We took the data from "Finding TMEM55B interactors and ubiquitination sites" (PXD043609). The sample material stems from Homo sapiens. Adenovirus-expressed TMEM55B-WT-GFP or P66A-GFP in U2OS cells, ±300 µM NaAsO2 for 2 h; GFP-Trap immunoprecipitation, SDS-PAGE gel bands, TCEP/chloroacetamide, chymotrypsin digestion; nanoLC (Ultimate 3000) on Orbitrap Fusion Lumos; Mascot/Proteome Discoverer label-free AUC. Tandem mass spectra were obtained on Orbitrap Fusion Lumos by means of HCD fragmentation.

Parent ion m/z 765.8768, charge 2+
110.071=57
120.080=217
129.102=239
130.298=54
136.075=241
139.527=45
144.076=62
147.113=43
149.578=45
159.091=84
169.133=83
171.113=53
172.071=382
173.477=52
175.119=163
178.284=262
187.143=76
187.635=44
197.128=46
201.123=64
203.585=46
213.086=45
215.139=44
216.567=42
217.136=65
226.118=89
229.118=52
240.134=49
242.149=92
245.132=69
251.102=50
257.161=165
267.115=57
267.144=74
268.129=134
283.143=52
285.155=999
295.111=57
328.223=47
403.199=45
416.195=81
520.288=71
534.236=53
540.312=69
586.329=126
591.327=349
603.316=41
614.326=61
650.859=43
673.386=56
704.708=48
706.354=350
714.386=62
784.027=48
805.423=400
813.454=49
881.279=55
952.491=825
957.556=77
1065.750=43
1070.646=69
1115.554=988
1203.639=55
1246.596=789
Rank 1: NGLMYFVDATMIR
Estimated probability: 99%
Chemical formula: C68H107N17O19S2
Monoisotopic mass: 1529.7371 Da
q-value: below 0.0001
Identified fragments: 120.080 is immonium F, 136.075 is immonium Y, 144.076 is a2, 171.113 is internal GL, 172.071 is b2, 175.119 is y1, 217.136 is internal LM-CO, 245.132 is internal LM, 257.161 is a3, 267.115 is internal MY-CO, 267.144 is b3-H2O, 268.129 is b3-NH3, 285.155 is b3, 295.111 is internal MY, 416.195 is b4, 520.288 is y4, 591.327 is y5, 706.354 is y6, 805.423 is y7, 952.491 is y8, 1115.554 is y9, 1246.596 is y10